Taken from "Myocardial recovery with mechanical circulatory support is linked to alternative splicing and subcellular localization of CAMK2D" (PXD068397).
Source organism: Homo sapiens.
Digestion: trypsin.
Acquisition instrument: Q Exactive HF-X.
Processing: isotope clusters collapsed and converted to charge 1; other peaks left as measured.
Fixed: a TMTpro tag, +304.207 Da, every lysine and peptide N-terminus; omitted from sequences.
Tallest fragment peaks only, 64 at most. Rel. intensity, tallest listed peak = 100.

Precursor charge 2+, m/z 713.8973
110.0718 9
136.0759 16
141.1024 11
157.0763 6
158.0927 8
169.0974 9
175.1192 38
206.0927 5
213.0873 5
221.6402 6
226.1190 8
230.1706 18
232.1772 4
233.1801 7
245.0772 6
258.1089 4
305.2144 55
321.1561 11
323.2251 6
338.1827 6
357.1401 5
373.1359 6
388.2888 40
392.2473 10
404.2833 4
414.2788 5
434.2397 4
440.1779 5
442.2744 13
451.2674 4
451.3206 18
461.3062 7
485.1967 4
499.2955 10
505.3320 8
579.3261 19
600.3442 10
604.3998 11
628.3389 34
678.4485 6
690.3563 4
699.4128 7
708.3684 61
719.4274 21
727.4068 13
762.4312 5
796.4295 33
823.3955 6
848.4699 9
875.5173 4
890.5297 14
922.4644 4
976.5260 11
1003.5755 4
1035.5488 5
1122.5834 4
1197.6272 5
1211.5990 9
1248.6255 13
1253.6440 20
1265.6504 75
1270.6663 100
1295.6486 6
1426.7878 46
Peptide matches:
- SLVDEQLYR [0.99]
Molecular formula: C57[13C]7H104N14[15N]2O20 | Theoretical neutral mass: 1425.7788 Da | Mass error: +0.8 ppm | Share of listed intensity explained: 39% | Order taken from the database: none
Assignments: y1 at 175.1192 | y2 at 338.1827 | y3 at 451.2674 | y4 at 579.3261 | y5 at 708.3684 | y6 at 823.3955 | y7 at 922.4644 | y8 at 1035.5488 | b1 at 392.2473 | b2 at 505.3320 | b3 at 604.3998 | b4 at 719.4274 | b5 at 848.4699 | b6 at 976.5260 | y1-NH3 at 158.0927 | y2-NH3 at 321.1561 | y3-NH3 at 434.2397 | y5-H2O at 690.3563 | prec at 1426.7878 | int. DEQ at 373.1359 | imm. Y at 136.0759 | tag ion at 305.2144